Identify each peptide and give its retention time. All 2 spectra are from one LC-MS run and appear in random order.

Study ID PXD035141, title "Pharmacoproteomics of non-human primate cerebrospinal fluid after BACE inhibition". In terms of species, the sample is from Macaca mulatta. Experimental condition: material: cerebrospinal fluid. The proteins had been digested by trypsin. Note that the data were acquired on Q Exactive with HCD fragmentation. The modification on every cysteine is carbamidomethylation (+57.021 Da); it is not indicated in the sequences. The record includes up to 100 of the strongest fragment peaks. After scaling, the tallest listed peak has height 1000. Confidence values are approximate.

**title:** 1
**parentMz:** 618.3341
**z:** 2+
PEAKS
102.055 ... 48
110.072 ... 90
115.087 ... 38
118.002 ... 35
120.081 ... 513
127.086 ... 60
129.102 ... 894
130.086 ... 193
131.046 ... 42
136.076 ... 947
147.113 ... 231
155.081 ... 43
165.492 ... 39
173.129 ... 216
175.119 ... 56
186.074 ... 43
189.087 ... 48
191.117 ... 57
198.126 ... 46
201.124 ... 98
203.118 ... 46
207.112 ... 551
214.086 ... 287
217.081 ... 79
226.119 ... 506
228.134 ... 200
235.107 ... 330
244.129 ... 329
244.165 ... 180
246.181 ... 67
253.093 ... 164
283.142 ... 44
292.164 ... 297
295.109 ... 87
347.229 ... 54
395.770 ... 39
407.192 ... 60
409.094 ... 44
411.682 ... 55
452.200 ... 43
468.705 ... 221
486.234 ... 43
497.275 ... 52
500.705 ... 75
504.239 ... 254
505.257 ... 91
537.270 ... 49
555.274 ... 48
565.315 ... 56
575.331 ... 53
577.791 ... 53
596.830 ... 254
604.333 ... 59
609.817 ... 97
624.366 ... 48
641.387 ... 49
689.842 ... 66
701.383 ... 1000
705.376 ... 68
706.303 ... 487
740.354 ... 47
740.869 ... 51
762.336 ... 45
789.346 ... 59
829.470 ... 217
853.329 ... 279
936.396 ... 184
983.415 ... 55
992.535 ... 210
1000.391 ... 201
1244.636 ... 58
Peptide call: [+43.0058]-SIYKPEQTVK
Estimated confidence: 0.90
Alternative assignments: none
Peak labels:
mz,ion
102.055,imm(E)
129.102,y1-H2O
130.086,y1-NH3
131.046,b1
136.076,imm(Y)
147.113,y1
226.119,b2-H2O
244.129,b2
246.181,y2
347.229,y3
407.192,b3
555.274,internal PEQTV
604.333,y5
609.817,p-NH3++
701.383,y6
829.470,y7
992.535,y8
Recorded at 53.7 min

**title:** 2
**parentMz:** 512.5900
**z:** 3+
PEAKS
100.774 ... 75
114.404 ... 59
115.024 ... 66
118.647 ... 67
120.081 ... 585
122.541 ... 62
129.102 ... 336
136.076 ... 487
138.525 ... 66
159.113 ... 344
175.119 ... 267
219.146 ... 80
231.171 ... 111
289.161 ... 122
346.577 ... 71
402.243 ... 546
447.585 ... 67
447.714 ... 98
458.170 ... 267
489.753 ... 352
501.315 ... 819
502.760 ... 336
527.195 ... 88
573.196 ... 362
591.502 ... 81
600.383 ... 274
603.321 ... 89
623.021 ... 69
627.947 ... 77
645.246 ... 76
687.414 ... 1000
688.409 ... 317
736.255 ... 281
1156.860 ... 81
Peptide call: PCAEDYLSVVLNR
Estimated confidence: 0.99
Alternative assignments: none
Peak labels:
mz,ion
136.076,imm(Y)
175.119,y1
289.161,y2
402.243,y3
458.170,b4
501.315,y4
573.196,b5
600.383,y5
687.414,y6
736.255,b6
Recorded at 149.2 min